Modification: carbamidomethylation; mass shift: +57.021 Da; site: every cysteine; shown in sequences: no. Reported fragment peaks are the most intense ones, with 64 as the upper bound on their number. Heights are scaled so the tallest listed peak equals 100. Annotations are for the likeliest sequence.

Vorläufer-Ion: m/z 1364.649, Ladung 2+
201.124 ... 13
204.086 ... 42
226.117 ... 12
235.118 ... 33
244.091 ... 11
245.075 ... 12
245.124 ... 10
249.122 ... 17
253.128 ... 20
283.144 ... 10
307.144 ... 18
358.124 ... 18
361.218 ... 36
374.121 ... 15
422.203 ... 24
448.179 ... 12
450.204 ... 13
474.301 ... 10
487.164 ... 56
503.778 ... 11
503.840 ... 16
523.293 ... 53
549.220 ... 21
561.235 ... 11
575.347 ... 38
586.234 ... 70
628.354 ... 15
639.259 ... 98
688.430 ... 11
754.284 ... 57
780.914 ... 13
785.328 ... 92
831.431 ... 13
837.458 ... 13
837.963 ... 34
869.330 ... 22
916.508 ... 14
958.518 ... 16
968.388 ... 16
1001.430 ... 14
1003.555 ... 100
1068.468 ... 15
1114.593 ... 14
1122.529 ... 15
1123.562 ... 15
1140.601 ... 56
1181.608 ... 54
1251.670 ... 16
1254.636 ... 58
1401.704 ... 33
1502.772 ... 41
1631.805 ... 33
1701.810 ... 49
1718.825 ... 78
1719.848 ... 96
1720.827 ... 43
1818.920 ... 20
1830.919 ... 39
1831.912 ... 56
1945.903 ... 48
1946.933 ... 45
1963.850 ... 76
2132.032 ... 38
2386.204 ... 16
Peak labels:
1003.56: y9
1718.83: y15
1254.64: y11
1140.60: y10
1831.91: y16
1701.81: y15-NH3
1946.93: y17
1502.77: y13
575.35: y5
2132.03: y19
361.22: y3
1631.81: y14
1401.70: y12
422.20: a5
1068.47: b20-H2O^2
1123.56: y10-NH3
916.51: y8
450.20: b5
448.18: int(FGQD)
688.43: y6
474.30: y4
245.12: y2-NH3
Peptide matches:
  GAGYTFGQDISETFNHSNNLTLVSR | 0.99
PTMs: none | Molecular formula: C118H178N34O41 | Organism: Schistosoma mansoni | Order not shown by the fragments: G1-T5, G7-Q8, V23-R25

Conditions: Organism of origin: Schistosoma mansoni. Experimental condition: material: male head; time: adult, 45 days after mouse infection; sex: male. Proteins were proteolysed with trypsin.